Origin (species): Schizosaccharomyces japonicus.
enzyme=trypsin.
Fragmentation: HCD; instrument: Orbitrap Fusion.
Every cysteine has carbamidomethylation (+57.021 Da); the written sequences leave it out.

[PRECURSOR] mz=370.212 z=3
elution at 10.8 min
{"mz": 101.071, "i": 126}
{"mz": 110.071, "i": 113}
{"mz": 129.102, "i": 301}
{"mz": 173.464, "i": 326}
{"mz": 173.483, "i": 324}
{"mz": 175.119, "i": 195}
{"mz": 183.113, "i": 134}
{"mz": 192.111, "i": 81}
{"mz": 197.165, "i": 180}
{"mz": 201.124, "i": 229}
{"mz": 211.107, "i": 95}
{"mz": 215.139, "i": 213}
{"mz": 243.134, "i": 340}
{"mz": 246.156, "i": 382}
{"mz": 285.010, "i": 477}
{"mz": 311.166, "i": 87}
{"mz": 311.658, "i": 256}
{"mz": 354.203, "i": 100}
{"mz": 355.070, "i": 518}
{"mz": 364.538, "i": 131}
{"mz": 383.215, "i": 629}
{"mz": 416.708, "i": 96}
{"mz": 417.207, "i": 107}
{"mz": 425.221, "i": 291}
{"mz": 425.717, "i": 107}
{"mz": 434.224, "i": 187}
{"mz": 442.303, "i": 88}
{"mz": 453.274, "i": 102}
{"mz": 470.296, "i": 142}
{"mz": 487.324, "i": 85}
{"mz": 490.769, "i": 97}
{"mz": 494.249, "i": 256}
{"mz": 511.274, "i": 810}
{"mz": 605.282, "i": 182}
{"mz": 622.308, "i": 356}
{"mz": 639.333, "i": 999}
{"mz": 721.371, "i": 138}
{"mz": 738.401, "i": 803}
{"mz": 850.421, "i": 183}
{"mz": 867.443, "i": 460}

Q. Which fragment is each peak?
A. y1 (175.119) | y2 (246.156) | y3 (383.215) | y3++ (192.111) | y4 (511.274) | y5 (639.333) | y6 (738.401) | y7 (867.443) | y7++ (434.224) | y8++ (490.769) | b4 (470.296) | y4-NH3 (494.249) | y5-NH3 (622.308) | y5-NH3++ (311.658) | y6-NH3 (721.371) | y7-NH3 (850.421) | y7-H2O++ (425.221) | y7-NH3++ (425.717) | b3-NH3 (354.203) | b4-NH3 (453.274) | a4 (442.303) | parent-NH3+++ (364.538) | IE-CO internal (215.139) | IE internal (243.134) | imm. Q (101.071) | imm. H (110.071)

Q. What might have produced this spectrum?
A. KIEVQQHAR
Conf.: 0.99

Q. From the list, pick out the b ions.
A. b4.

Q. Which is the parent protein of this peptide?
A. 60S ribosomal protein L43-B (rpl43a, B6K2P4), residues 28 to 36; the same sequence is also encoded elsewhere (other genes: 1).

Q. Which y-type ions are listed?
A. y1, y2, y3, y4, y5, y6, y7 and y8.

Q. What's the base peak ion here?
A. The peak at m/z 639.333 is assigned to y5, which represents the last 5 residues (QQHAR), charge 1+.